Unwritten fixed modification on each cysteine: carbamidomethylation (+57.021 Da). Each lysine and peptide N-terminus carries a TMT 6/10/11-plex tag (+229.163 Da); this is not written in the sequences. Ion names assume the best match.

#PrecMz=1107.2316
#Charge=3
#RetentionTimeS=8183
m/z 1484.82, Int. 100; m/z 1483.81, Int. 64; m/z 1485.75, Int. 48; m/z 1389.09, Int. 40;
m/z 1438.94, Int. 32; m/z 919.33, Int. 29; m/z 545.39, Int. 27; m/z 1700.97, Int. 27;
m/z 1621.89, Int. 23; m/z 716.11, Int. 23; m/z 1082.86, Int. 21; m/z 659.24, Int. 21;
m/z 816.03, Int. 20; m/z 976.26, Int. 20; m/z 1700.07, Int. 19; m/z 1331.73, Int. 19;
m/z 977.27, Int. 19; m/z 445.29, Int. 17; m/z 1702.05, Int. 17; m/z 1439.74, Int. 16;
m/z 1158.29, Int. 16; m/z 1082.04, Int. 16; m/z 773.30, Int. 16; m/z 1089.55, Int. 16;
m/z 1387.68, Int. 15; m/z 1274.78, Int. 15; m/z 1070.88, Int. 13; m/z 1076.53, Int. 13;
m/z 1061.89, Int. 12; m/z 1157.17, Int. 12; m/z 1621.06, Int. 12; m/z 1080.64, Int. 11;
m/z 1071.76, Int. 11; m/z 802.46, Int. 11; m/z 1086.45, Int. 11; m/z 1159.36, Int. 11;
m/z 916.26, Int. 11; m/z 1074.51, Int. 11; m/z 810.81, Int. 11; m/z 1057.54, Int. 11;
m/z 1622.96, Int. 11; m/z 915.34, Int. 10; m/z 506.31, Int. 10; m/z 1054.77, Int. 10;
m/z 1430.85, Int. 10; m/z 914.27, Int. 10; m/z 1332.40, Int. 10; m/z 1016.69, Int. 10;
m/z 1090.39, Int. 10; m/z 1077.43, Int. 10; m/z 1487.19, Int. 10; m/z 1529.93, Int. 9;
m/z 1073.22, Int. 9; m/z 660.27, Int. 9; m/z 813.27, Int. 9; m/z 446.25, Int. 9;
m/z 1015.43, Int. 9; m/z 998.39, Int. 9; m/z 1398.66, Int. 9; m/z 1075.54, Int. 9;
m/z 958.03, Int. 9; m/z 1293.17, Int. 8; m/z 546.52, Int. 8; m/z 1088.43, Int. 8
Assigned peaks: 445.29 -> y4; 773.30 -> y8; 1483.81 -> y16; 810.81 -> y17++ +H; 545.39 -> b3 +SID; 813.27 -> b6 +NPG; 1430.85 -> b11; 1529.93 -> b12 +V; 919.33 -> b15++ +AVH; 1082.04 -> b19++; 1088.43 -> b8-NH3; 1073.22 -> b19-H2O++; 659.24 -> y6 or b4; 716.11 -> y7 or b11++; 546.52 -> b3 iso1
First choice: SIDNPGYEPEVVAVHPGGDTVAIGGVDGNVR
ID confidence: 90%
Other possibilities: none in contention
Formula: C141[13C]4H228N39[15N]O49; Error: +1.4 ppm; Intensity explained: 26%; Backbone bonds with an ion: 9 of 30; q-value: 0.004; Neutral mass: 3318.673 Da

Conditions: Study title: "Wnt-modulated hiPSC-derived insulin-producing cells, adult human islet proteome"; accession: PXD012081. The sample under study is from Homo sapiens. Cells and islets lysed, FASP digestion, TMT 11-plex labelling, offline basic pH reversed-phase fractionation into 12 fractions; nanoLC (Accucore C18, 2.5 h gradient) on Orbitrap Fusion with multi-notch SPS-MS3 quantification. Sample details: run type: fraction series; material: hiPSC-derived pancreatic endocrine cells and adult pancreatic islets (mixed in TMT pool); extract: basic pH reversed-phase peptide fraction. Proteins were proteolysed with trypsin. Instrument used: Orbitrap Fusion. Fragmentation used: CID. Fragment m/z values are accurate only to about 0.5.